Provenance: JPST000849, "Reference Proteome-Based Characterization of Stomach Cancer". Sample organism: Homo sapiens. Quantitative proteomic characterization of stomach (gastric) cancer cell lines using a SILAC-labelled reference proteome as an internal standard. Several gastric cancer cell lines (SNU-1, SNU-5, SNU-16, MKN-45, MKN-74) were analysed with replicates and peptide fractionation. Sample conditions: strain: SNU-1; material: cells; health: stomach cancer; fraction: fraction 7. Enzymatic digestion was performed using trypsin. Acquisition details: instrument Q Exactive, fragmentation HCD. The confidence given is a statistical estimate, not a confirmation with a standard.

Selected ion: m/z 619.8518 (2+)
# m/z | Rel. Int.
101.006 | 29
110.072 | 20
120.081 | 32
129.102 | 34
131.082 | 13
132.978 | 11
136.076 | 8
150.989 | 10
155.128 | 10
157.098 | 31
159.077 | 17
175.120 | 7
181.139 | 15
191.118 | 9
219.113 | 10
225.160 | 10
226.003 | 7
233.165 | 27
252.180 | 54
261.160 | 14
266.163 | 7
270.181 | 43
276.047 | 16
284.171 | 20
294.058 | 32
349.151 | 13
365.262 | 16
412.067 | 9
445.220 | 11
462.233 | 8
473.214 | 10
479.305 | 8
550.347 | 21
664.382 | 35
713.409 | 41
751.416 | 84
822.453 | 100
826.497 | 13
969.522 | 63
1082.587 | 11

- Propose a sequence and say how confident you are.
  GVLFASGQNLAR(+6)
Certainty: 99%

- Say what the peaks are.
  y(1) = 181.14; y(2) = 252.18; y(3) = 365.26; y(4) = 479.31; y(6) = 664.38; y(7) = 751.42; y(8) = 822.45; y(9) = 969.52; b(2) = 157.10; b(3) = 270.18; a(2) = 129.10; internal AS-CO = 131.08; internal AS = 159.08; internal FA-CO = 191.12; internal FA = 219.11; internal LF-CO = 233.17; internal LF = 261.16; immonium F = 120.08

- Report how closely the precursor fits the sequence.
  By calculation the m/z is 619.8510, which means an error of +1.3 ppm.

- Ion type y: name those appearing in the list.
  y1, y2, y3, y4, y6, y7, y8 and y9.

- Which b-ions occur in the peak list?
  b2 and b3.

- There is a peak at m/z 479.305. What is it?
  The ion at m/z 479.305 is y(4), corresponding to the last 4 residues (NLAR), charge 1+.